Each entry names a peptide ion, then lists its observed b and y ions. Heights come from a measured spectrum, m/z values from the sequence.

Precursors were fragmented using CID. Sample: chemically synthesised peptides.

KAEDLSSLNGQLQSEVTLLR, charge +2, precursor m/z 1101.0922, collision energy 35
329.18	2	b3
401.29	7	y3
444.21	20	b4
502.33	26	y4
557.29	15	b5
601.40	28	y5
644.33	13	b6
679.38	1	y12^2+
692.86	1	b13^2+
730.45	19	y6
731.36	12	b7
779.43	1	y14^2+
800.89	5	b15^2+
817.48	62	y7
844.44	37	b8
850.43	2	b16^2+
879.49	1	y16^2+
900.95	3	b17^2+
937.00	3	y17^2+
945.54	48	y8
957.49	2	b18^2+
958.48	30	b9
1001.53	8	y18^2+
1015.51	6	b10
1037.04	5	y19^2+
1058.62	54	y9
1143.56	15	b11
1186.68	20	y10
1243.70	77	y11
1256.65	18	b12
1357.74	100	y12
1384.71	17	b13
1470.83	36	y13
1471.74	32	b14
1557.86	46	y14
1600.78	8	b15
1644.89	45	y15
1699.85	14	b16
1757.98	39	y16
1800.90	2	b17
1873.00	12	y17
1913.98	5	b18

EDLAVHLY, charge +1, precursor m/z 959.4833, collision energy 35
429.20	2	b4
432.22	21	y3
528.27	4	b5
531.29	5	y4
602.33	4	y5
665.33	36	b6
715.41	20	y6
778.41	100	b7
830.44	5	y7

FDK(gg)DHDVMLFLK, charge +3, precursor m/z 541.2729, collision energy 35
253.12	2	b3^2+
260.20	5	y2
263.10	18	b2
326.20	1	y5^2+
375.73	2	y6^2+
379.17	20	b5^2+
407.27	9	y3
436.68	58	b6^2+
486.21	31	b7^2+
501.78	33	y8^2+
505.24	13	b3
520.35	21	y4
551.73	6	b8^2+
559.29	12	y9^2+
608.28	15	b9^2+
620.27	7	b4
651.39	53	y5
680.36	78	y10^2+
681.81	25	b10^2+
738.35	100	b11^2+
750.46	35	y6
757.33	3	b5
865.49	25	y7
872.35	2	b6
971.42	2	b7
1002.54	2	y8
1102.46	1	b8
1117.57	1	y9
1215.55	3	b9

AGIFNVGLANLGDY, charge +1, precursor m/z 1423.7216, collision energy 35
581.26	3	y5
602.33	5	b6
652.29	3	y6
765.38	6	y7
772.44	11	b8
822.40	51	y8
843.47	25	b9
921.47	19	y9
957.52	17	b10
1035.51	29	y10
1070.60	100	b11
1127.62	17	b12
1182.58	16	y11
1242.65	49	b13

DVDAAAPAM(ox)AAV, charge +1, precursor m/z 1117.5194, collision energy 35
543.24	2	b6
575.29	100	y6
646.32	26	y7
711.33	4	b8
717.36	8	y8
788.40	4	y9
858.37	18	b9
903.42	5	y10
929.40	42	b10
1000.44	80	b11

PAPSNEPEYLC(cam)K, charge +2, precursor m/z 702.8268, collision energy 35
307.14	2	y2
420.23	2	y3
583.29	2	y4
596.27	3	b6
618.78	100	y10^2+
654.30	6	y11^2+
693.32	3	b7
809.39	13	y6
822.36	1	b8
938.43	3	y7
1052.47	3	y8
1098.51	1	b10
1139.50	1	y9
1236.56	9	y10

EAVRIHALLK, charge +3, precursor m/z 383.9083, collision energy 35
147.11	26	y1
201.09	8	b2
260.20	2	y2
291.19	10	y5^2+
347.73	4	y6^2+
353.70	10	b6^2+
373.28	15	y3
389.22	1	b7^2+
425.78	24	y7^2+
444.32	73	y4
445.76	25	b8^2+
475.32	71	y8^2+
502.31	100	b9^2+
510.84	25	y9^2+
569.34	1	b5
581.38	6	y5
694.46	1	y6

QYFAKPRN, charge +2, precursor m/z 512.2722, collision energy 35
289.16	3	y2
292.13	18	b2
293.18	3	y5^2+
366.71	25	y6^2+
386.21	100	y3
439.20	21	b3
446.25	57	b7^2+
448.24	19	y7^2+
585.35	43	y5
638.33	4	b5
732.42	68	y6

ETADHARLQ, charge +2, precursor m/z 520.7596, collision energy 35
147.08	2	y1
231.10	22	b2
244.15	12	y4^2+
260.16	8	y2
302.13	6	b3
312.68	28	y5^2+
313.13	4	b6^2+
370.20	16	y6^2+
391.18	18	b7^2+
405.71	100	y7^2+
416.26	24	y3
417.16	22	b4
447.73	52	b8^2+
456.24	18	y8^2+
487.30	54	y4
554.22	22	b5
624.36	36	y5
625.26	22	b6
739.38	16	y6
781.36	10	b7
810.42	42	y7
894.44	42	b8

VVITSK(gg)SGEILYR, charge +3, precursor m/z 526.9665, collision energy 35
199.14	7	b2
312.23	2	b3
338.18	3	y2
413.28	1	b4
451.27	5	y3
508.27	4	b9^2+
540.30	1	y8^2+
564.35	5	y4
583.81	6	y9^2+
634.34	18	y10^2+
690.88	100	y11^2+
740.41	3	y12^2+